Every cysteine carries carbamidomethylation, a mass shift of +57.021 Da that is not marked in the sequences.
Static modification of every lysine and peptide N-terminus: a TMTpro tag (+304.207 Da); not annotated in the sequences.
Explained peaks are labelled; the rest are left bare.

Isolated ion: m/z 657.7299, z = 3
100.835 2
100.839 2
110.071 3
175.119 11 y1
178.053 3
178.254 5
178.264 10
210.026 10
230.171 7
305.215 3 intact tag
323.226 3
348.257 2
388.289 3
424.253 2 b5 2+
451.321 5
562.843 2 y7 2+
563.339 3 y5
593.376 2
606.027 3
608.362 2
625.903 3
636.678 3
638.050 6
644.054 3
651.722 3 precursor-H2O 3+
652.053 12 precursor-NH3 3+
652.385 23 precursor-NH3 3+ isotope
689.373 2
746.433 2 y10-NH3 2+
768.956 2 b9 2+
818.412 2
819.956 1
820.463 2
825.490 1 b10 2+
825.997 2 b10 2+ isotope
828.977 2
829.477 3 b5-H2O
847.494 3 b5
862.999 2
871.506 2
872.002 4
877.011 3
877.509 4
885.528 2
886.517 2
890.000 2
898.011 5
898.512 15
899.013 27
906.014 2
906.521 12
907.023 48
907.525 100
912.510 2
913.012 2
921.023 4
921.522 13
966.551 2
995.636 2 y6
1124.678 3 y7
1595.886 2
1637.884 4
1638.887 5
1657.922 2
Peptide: SALRDEKGALFR - secure
Modified residues: only the fixed ones
Formula: C75[13C]14H149N21[15N]4O24
Error: +6.1 ppm
Matched intensity: 18%
Bonds covered: 6 of 11
Organism: Mus musculus
Neutral mass: 1970.168 Da

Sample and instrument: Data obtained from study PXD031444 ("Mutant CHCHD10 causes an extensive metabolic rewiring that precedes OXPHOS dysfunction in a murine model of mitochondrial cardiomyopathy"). Source organism: Mus musculus. Sample conditions: material: heart. The sample was digested using trypsin. MS2 spectra: HCD, acquired on Orbitrap Fusion Lumos.